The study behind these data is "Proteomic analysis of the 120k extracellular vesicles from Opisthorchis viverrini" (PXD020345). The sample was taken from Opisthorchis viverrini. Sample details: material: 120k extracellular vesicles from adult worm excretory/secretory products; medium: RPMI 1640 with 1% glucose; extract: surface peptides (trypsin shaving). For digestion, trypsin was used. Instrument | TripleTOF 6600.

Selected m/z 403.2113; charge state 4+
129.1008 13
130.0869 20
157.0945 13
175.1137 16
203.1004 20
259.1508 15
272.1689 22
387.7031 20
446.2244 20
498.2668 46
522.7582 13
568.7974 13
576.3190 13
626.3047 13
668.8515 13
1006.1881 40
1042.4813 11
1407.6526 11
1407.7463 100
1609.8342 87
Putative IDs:
#1 TTAGQHSTLSKPEPR (confidence 90%)
PTMs: none
Formula: C67H112N22O24
Share of listed intensity explained: 58%
Cleavages seen: 5 of 14
Precursor neutral mass: 1608.816 Da
Residues the ladder does not order: G4-Q5, H6-K11, P12-E13, P14-R15
Fragment annotation: 203.1004 b2, 272.1689 y2, 498.2668 y4, 576.3190 y10++, 668.8515 y12++, 1407.7463 y13, 1609.8342 precursor